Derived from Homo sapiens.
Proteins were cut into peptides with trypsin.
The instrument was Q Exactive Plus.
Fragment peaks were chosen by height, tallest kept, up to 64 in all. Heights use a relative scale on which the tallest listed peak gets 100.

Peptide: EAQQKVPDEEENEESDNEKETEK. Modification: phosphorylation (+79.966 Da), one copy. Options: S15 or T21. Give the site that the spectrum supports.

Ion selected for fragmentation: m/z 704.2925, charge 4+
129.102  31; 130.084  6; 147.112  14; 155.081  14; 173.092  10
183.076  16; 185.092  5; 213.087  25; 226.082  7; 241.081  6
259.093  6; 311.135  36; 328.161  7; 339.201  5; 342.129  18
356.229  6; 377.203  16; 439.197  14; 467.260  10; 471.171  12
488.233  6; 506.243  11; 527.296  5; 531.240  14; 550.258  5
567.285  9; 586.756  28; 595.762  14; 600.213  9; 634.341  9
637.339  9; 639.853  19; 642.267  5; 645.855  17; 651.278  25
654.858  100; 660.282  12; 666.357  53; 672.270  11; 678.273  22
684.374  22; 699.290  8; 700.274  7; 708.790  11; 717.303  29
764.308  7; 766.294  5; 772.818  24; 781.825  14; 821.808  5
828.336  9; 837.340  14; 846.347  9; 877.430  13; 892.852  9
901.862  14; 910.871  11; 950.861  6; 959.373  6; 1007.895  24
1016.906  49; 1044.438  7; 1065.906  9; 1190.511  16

Answer: S15 (EAQQKVPDEEENEES(+79.97)DNEKETEK). Localization to S15 is in line with y3 at 377.203, y4 at 506.243 and y7 at 877.430; localization to T21 is not.

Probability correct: 99%
Fragment annotation:
129.10 → y1-H2O
130.08 → y1-NH3
147.11 → y1
173.09 → a2
183.08 → b2-H2O
185.09 → int(PD-CO)
213.09 → int(PD)
241.08 → int(EE-H2O)
259.09 → int(EE)
311.14 → b3-H2O
328.16 → int(AQQ)
342.13 → int(PDE)
356.23 → int(QKV)
377.20 → y3
439.20 → b4-H2O
471.17 → int(PDEE)
488.23 → y4-H2O
506.24 → y4
531.24 → y9-H3PO4²⁺
567.29 → b5-H2O
595.76 → y10-H3PO4²⁺
600.21 → int(PDEEE)
634.34 → y5
660.28 → y11-H3PO4²⁺
666.36 → b6-H2O
684.37 → b6
700.27 → y11-H2O²⁺
717.30 → y12-H3PO4²⁺
766.29 → y12²⁺
781.83 → y13-H3PO4²⁺
821.81 → y13-H2O²⁺
846.35 → y14-H3PO4²⁺
877.43 → y7
910.87 → y15-H3PO4²⁺
950.86 → y15-H2O²⁺
1016.91 → y17-H3PO4²⁺
1065.91 → y17²⁺
1190.51 → y10-H3PO4